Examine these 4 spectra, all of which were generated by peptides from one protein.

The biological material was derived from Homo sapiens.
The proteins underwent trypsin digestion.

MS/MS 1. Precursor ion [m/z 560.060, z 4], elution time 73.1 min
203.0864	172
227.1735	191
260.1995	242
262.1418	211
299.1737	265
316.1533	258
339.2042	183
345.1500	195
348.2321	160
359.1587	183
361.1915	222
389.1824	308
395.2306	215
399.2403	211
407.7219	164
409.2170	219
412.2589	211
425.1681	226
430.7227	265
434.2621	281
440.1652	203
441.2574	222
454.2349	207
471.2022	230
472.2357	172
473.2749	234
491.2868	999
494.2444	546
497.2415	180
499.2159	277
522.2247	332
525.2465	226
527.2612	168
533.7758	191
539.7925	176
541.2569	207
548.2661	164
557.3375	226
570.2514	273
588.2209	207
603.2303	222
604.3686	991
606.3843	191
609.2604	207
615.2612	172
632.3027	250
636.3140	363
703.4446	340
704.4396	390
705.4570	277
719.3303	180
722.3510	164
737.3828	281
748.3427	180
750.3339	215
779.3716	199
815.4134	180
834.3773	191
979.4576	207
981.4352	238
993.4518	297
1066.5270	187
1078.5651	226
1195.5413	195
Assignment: AMKYDKDEVDLLIVIGSSLK (99%)
Ion assignments: b_2 = 203.0864, y_2 = 260.1995, internal-DKD = 359.1587, y_4 = 434.2621, y_5-18 = 473.2749, y_5 = 491.2868, b_4 = 494.2444, internal-YDKD = 522.2247, y_6 = 604.3686, b_5 = 609.2604, y_7 = 703.4446, b_6 = 737.3828, b_7-18 = 834.3773, b_8 = 981.4352, b_10 = 1195.5413

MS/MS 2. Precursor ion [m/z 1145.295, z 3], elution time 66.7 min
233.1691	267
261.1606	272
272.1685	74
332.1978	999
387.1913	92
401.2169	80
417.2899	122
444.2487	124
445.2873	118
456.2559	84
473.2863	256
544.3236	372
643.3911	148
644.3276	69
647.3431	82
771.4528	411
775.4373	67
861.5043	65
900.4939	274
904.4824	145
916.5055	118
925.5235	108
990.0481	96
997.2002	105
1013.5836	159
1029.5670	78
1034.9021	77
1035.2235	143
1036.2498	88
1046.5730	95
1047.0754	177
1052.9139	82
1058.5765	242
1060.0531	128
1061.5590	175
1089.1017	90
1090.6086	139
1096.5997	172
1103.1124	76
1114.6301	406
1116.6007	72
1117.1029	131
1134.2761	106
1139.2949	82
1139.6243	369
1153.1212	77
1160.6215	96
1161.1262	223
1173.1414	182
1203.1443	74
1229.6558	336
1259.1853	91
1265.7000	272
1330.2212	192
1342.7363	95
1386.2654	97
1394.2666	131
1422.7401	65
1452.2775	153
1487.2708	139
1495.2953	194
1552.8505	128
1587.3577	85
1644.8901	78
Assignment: FIALSDKEGKLLRNYTQNIDTLEQVAGIQR (99%)
Ion assignments: a_2 = 233.1691, b_2 = 261.1606, b_3 = 332.1978, internal-ALSD = 387.1913, a_4 = 417.2899, internal-LSDK = 444.2487, b_4 = 445.2873, y_4-17 = 456.2559, y_4 = 473.2863, y_5 = 544.3236, y_6 = 643.3911, b_6 = 647.3431, y_7 = 771.4528, b_7 = 775.4373, y_8 = 900.4939, b_8 = 904.4824, b_16-18(2+) = 916.5055, b_16(2+) = 925.5235, y_9 = 1013.5836, y_27(3+) = 1034.9021, b_18(2+) = 1046.5730, b_18(2+) 13C = 1047.0754, y_28(3+) = 1058.5765, y_18(2+) = 1060.0531, b_19(2+) = 1103.1124, y_10 = 1114.6301, y_19(2+) = 1116.6007, y_19(2+) 13C = 1117.1029, prec-18(3+) = 1139.2949, prec-17(3+) = 1139.6243, b_20(2+) = 1160.6215, b_20(2+) 13C = 1161.1262, y_20(2+) = 1173.1414, y_11 = 1229.6558, b_22-17(2+) = 1259.1853, y_22(2+) = 1265.7000, y_23(2+) = 1330.2212, y_12 = 1342.7363, y_24(2+) = 1394.2666, y_26(2+) = 1495.2953, y_28(2+) = 1587.3577

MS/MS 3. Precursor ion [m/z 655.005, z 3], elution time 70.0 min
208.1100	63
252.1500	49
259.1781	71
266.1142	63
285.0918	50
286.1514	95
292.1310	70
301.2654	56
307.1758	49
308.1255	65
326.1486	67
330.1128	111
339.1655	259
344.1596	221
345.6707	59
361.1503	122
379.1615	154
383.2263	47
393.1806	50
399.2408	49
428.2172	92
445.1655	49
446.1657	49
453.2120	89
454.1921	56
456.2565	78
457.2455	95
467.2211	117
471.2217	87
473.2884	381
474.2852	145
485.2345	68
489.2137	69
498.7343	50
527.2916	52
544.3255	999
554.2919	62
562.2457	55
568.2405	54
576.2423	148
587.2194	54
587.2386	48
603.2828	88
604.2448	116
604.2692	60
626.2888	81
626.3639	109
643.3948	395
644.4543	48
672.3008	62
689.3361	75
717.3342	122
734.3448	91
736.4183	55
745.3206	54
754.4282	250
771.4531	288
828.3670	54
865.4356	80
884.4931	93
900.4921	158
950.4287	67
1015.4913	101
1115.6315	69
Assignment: NYTQNIDTLEQVAGIQR (99%)
Ion assignments: y_2-17 = 286.1514, internal-TQN-18 = 326.1486, internal-TQN = 344.1596, b_3-18 = 361.1503, b_3 = 379.1615, internal-YTQ = 393.1806, y_3-17 = 399.2408, internal-EQVA = 428.2172, y_4-17 = 456.2565, internal-TQNI = 457.2455, internal-QNID = 471.2217, y_4 = 473.2884, b_4-18 = 489.2137, y_5-17 = 527.2916, y_5 = 544.3255, b_5-17 = 604.2448, y_6-17 = 626.3639, y_6 = 643.3948, b_6-17 = 717.3342, b_6 = 734.3448, y_7-17 = 754.4282, y_7 = 771.4531, y_8 = 900.4921, b_8 = 950.4287

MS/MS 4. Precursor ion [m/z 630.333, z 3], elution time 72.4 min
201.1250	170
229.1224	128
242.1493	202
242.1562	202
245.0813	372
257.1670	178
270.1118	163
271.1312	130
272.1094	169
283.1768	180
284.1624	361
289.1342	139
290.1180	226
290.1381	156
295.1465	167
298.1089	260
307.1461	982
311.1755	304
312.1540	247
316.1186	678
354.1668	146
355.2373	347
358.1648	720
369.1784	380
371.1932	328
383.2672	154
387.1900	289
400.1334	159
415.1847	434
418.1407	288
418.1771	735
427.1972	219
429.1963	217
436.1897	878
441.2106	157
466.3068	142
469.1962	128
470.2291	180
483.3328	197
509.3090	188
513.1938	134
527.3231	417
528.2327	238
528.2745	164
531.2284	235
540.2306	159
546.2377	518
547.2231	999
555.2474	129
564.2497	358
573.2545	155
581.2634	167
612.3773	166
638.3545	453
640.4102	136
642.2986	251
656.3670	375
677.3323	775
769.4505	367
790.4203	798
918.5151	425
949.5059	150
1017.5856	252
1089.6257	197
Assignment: DINTIEDAVKLLQEC[+57.0215]K (95%)
Ion assignments: a_2 = 201.1250, b_2 = 229.1224, y_2-18 = 289.1342, y_2-17 = 290.1180, y_2 = 307.1461, internal-EDA = 316.1186, internal-LLQ = 355.2373, internal-IED = 358.1648, internal-LQE = 371.1932, internal-QEC[+57.0215]-18 = 400.1334, internal-EDAV = 415.1847, internal-QEC[+57.0215] = 418.1407, y_3-18 = 418.1771, y_3 = 436.1897, internal-KLLQ = 483.3328, internal-LQEC[+57.0215] = 531.2284, y_4-18 = 546.2377, y_4-17 = 547.2231, y_4 = 564.2497, y_5 = 677.3323, y_6 = 790.4203, y_7 = 918.5151, y_8 = 1017.5856

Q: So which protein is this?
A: NAD-dependent protein deacetylase sirtuin-1 (SIRT1, Q96EB6).

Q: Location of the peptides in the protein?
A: DINTIEDAVKLLQECK (239-254), FIALSDKEGKLLRNYTQNIDTLEQVAGIQR (329-358), NYTQNIDTLEQVAGIQR (342-358), AMKYDKDEVDLLIVIGSSLK (425-444).

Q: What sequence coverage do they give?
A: 9% of the sequence (66 out of 747 residues).